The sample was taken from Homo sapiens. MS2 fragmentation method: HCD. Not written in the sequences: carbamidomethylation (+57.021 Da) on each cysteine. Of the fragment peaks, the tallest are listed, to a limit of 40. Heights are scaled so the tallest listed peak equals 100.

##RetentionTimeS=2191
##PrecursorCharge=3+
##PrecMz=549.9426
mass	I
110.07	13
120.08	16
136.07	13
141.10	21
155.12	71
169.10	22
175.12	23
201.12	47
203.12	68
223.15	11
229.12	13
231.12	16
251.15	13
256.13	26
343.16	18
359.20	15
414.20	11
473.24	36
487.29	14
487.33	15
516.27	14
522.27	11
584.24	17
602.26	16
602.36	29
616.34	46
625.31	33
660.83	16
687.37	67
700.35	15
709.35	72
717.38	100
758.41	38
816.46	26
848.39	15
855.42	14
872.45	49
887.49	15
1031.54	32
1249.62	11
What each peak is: 175.12 -> y_1 +R; 487.33 -> y_4 +ALK; 602.36 -> y_5 +D; 717.38 -> y_6 +N[+0.9840]; 359.20 -> y_6++; 816.46 -> y_7 +V; 887.49 -> y_8 +A; 1031.54 -> y_10 +GS; 516.27 -> y_10++; 1249.62 -> y_12 +SM; 625.31 -> y_12++; 660.83 -> y_13++ +A; 709.35 -> y_14++ +P; 473.24 -> y_14+++; 231.12 -> b_2 +VM; 700.35 -> y_6-NH3; 203.12 -> a_2; 141.10 -> internal PA-CO; 169.10 -> internal PA; 256.13 -> internal PAS
Best hit: VMPASMGSAVN[+0.9840]DALKR - 99%
PTMs: deamidation on N11
Formula: C68H118N20O23S2
Mass error: -3.7 ppm
Intensity explained: 54%
Bonds covered: 10 of 15
From protein: Homeobox protein Meis2 (MEIS2, O14770)
Protein positions: 60-75
Measured neutral mass: 1646.806 Da
Order not shown by the fragments: V1-M2, S5-M6, G7-S8, A13-K15